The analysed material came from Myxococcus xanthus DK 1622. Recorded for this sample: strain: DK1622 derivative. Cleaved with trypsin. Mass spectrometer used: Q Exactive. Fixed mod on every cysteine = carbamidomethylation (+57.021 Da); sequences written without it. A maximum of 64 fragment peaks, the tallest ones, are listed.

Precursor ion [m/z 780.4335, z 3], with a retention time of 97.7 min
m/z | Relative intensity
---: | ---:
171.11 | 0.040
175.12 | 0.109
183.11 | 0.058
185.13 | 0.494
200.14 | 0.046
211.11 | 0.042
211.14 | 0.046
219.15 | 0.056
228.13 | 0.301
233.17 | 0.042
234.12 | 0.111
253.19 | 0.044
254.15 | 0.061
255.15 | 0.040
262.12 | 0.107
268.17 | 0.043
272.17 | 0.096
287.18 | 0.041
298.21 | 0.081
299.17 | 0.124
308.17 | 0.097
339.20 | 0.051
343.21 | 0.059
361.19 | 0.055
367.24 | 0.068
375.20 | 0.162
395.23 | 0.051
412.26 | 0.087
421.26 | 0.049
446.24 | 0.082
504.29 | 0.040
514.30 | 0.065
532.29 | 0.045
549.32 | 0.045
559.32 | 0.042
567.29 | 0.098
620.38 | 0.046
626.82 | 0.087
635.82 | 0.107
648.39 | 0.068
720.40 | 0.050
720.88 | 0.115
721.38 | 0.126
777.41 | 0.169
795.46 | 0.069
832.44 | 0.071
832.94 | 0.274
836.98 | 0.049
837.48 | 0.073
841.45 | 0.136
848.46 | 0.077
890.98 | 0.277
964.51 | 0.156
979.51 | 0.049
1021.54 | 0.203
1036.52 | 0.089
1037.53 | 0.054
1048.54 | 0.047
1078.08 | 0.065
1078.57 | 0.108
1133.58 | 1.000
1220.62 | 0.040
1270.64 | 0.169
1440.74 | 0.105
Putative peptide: LALNFVQLGLHPGMGATYLAPR - 90%
Elemental formula: C108H171N29O27S; Calculated mass: 2338.2620 Da; Precursor mass error: +7.1 ppm; Backbone bonds with an ion: 15 of 21; Stretches of unproven order: L1-A2, Q7-L8, G9-L10, G15-A16, T17-L19
Marked peaks: 171.11 -> internal LG | 175.12 -> y_1 | 185.13 -> b_2 | 200.14 -> internal LN-CO | 228.13 -> internal LN | 234.12 -> internal NF-CO | 255.15 -> y_2-NH3 | 262.12 -> internal NF | 272.17 -> y_2 | 298.21 -> b_3 | 299.17 -> internal ALN | 308.17 -> internal GLH | 343.21 -> y_3 | 361.19 -> internal NFV | 375.20 -> internal LNF | 395.23 -> b_4-NH3 | 412.26 -> b_4 | 421.26 -> internal LGLH | 446.24 -> internal ALNF | 559.32 -> b_5 | 567.29 -> y_11++ | 626.82 -> y_12-H2O++ | 635.82 -> y_12++ | 720.40 -> y_6 | 720.88 -> y_14++ | 721.38 -> y_14++ 13C | 832.44 -> y_16-H2O++ | 832.94 -> y_16-NH3++ | 841.45 -> y_16++ | 848.46 -> y_8 | 890.98 -> y_17++ | 964.51 -> y_18++ | 979.51 -> y_9 | 1021.54 -> y_19++ | 1036.52 -> y_10 | 1078.08 -> y_20++ | 1078.57 -> y_20++ 13C | 1133.58 -> y_11 | 1270.64 -> y_12 | 1440.74 -> y_14